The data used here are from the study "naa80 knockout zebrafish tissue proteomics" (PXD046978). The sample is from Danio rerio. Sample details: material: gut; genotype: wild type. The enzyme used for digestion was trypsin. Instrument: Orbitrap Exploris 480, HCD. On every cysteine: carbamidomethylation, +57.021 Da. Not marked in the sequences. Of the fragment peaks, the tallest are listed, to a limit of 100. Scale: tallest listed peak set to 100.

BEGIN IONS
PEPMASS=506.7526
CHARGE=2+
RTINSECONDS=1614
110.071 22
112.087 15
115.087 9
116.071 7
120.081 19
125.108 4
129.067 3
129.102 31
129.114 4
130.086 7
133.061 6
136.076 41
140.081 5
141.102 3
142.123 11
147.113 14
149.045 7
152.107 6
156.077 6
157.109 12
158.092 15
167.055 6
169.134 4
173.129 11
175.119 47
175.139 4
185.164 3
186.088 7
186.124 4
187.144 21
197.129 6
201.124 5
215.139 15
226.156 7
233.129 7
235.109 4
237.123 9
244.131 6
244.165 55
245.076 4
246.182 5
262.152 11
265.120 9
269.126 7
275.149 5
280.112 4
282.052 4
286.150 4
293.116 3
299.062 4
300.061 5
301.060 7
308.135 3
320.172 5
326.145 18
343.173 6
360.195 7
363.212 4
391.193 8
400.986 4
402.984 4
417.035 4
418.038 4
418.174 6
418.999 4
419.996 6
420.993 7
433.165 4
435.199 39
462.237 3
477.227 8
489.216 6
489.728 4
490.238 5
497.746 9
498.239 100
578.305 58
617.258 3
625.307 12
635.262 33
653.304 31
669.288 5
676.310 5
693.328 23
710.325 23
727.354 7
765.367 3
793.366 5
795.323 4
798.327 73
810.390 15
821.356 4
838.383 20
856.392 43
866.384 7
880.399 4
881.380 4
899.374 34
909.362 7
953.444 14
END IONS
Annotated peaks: y1 +R at 175.119; y3 +GQ at 360.195; y5 +AF at 578.305; y6 +D at 693.328; y7 +Y at 856.392; b2 +RY at 320.172; b3 +D at 435.199; b5 +AF at 653.304; b6 +G at 710.325; b7 +Q at 838.383; y1-H2O at 157.109; y1-NH3 at 158.092; y2-NH3 at 286.150; y3-NH3 at 343.173; y4-NH3 at 490.238; y6-NH3 at 676.310; b3-NH3 at 418.174; b7-NH3 at 821.356; a1 at 129.114; a5 at 625.307; a7 at 810.390; p-H2O 2+ at 497.746; p-NH3 2+ at 498.239; internal GQ at 186.088; imm R-NH3 at 112.087; imm F at 120.081; imm Y at 136.076
ID: RYDAFGQR
ID confidence: 0.99
Mods: none; Elemental formula: C44H65N15O13; Theoretical neutral mass: 1011.4886 Da; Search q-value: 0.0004; Protein match: Ependymin-like 1 (epdl1, F1RA32); Position in protein: 53-60; Protein's organism: Danio rerio; Order not shown by the fragments: A4-F5